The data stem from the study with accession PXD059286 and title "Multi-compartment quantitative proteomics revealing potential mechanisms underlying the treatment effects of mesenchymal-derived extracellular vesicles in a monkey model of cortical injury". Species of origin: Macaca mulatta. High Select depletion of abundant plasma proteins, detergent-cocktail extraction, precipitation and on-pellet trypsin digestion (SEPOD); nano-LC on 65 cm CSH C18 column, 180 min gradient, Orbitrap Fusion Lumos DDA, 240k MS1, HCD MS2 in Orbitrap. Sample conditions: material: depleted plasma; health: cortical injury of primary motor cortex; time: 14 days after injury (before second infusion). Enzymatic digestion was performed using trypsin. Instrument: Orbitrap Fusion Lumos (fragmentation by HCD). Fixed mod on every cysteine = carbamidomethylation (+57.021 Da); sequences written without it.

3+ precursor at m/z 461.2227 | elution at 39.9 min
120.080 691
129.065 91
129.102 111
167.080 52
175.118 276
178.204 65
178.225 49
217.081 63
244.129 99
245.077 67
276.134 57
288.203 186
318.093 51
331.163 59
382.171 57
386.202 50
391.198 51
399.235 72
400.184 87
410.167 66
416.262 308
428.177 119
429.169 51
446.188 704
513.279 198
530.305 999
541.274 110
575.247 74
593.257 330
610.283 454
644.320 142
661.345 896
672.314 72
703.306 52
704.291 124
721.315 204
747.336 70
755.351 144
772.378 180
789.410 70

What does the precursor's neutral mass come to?
Mass (neutral) 1380.646 Da, computed as (m/z − 1.00728) × 3.

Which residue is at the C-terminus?
Arginine, written R.

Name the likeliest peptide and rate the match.
KDSDFQMNQLR [99%]

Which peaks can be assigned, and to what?
120.08,imm F
175.12,y1
244.13,b2
276.13,int(FQ)
288.20,y2
318.09,int(DSD)
331.16,b3
399.24,y3-NH3
416.26,y3
428.18,b4-H2O
446.19,b4
513.28,y4-NH3
530.31,y4
575.25,b5-H2O
593.26,b5
644.32,y5-NH3
661.35,y5
703.31,b6-H2O
704.29,b6-NH3
721.32,b6
772.38,y6-NH3
789.41,y6

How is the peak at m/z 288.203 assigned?
The peak at m/z 288.203 is y2: the last 2 residues (LR), charge 1+.

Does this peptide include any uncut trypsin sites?
Yes: after K1 (1 in all).

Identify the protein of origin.
Serotransferrin (TF, F7DHR8), residues 122 to 132 (other genes whose proteins hold it: 1).

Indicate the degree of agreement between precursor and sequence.
Expected m/z 461.2225; deviation +0.5 ppm.